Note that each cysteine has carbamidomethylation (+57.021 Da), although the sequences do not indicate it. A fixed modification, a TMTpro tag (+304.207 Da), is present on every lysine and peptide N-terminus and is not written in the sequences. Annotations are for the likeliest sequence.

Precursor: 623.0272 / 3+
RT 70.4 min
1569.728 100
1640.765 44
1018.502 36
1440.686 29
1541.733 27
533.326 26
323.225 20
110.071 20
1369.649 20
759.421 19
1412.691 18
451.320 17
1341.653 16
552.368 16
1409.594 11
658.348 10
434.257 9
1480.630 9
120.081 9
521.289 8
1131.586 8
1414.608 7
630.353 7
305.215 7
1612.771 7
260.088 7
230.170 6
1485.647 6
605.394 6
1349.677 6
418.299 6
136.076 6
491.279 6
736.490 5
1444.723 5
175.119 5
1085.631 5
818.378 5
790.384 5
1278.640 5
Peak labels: 451.32 (y1), 552.37 (y2), 736.49 (y4), 418.30 (b1), 533.33 (b2), 759.42 (b4), 1018.50 (b7), 1131.59 (b8), 605.39 (y3-H2O), 260.09 (internal SGD), 305.22 (whole tag)
Best match: IDPESGDLIATK [0.99]
Theoretical neutral mass: 1866.0595 Da | Error: +0.1 ppm | Bond coverage: 7 of 11 | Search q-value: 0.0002 | Organism: Rattus norvegicus

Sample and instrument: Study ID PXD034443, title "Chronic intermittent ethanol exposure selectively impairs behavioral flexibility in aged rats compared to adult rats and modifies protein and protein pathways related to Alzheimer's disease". Sample species: Rattus norvegicus. Recorded for this sample: material: hippocampus; time: young adult (8 weeks old at start); tmt mix: ethanol gavage and water gavage rats; fraction: 22. Proteins were digested with trypsin. The mass spectrometer used for acquisition was Q Exactive HF.